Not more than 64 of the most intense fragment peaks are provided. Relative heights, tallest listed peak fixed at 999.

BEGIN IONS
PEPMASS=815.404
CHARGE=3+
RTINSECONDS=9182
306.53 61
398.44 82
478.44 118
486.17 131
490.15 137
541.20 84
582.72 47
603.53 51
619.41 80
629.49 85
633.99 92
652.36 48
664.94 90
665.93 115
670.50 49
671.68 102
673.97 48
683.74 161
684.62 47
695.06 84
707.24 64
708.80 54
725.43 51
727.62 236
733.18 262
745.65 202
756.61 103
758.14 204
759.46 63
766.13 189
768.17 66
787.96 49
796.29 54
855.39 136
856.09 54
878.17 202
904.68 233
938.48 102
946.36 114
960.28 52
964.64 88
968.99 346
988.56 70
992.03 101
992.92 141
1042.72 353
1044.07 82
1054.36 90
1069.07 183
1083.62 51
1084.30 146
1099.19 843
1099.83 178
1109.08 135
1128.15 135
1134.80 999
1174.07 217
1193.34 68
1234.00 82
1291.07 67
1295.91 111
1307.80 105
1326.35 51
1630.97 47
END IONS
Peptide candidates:
1. MDLTAKELAEEKETAFEFLASA: good, 90%
Mods: none
Monoisotopic mass: 2443.1829 Da
Matched intensity: 43%
Bonds covered: 8 of 21
Residues whose order the peaks leave open: M1-D2, L3-T4, A5-T14, A15-F16, S21-A22
Identified fragments:
mz,ion
855.39,y8
992.92,y18^2
1099.83,y20^2
904.68,b16^2
603.53,b16^3
968.99,b17^2
1042.72,b18^2
1099.19,b19^2
733.18,b19^3
1134.80,b20^2
619.41,y6-18
938.48,y9-18
671.68,y12^2 or b12-18^2

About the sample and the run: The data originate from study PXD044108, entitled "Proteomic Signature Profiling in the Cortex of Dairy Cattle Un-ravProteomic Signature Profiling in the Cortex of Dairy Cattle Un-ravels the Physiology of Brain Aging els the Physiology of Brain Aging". This one is from Bos taurus. Conditions of this sample: material: brain cortex; health: healthy; treatment: adult (7-12 years). Proteolytic enzyme: trypsin. Mass spectrometer: LTQ Orbitrap. Fragmentation method: CID. Low-resolution MS/MS; allow 0.5 m/z on fragment masses.